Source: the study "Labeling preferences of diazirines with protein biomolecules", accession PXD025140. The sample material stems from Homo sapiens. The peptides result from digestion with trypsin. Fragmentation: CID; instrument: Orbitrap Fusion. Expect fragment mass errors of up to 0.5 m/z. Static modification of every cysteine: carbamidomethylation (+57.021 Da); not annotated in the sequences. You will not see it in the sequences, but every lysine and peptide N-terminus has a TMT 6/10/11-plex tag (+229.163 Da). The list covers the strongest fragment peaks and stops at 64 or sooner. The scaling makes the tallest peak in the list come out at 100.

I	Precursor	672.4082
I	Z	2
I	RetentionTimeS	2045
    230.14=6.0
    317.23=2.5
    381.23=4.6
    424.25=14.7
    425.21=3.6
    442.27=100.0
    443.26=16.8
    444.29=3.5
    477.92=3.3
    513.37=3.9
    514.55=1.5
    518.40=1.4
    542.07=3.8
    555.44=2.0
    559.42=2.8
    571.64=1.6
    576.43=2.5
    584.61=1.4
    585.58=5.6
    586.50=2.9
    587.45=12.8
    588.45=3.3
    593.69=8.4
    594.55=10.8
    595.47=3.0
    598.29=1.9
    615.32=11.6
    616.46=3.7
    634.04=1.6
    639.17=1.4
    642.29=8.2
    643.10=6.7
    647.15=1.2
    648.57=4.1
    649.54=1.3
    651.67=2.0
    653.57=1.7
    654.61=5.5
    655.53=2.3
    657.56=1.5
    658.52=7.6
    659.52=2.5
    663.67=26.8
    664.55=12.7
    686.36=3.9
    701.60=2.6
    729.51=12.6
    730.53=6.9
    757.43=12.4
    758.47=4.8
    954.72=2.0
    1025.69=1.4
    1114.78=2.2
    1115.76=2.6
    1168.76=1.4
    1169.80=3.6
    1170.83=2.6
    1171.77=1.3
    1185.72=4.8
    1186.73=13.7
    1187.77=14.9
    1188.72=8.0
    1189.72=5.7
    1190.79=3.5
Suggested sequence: KAAPGAAGSR
How sure: near certain, 99%
Monoisotopic mass: 1342.8087 Da; Precursor error: -5.1 ppm; Bond coverage: 7 of 9; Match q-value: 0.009; Protein: Histone H1.10 (H1-10, Q92522); Organism: Homo sapiens; Order not fixed by the main ion series: P4-G5, G8-S9
Matched peaks: 442.27: b5++, 559.42: a1, 587.45: b1, 588.45: b1 isotope, 615.32: y7, 616.46: y7 isotope, 658.52: b2, 659.52: b2 isotope, 663.67: precursor-H2O++, 686.36: y8, 701.60: a3, 729.51: b3, 730.53: b3 isotope, 757.43: y9, 758.47: y9 isotope, 954.72: b6, 1025.69: b7, 1169.80: b9, 1170.83: b9 isotope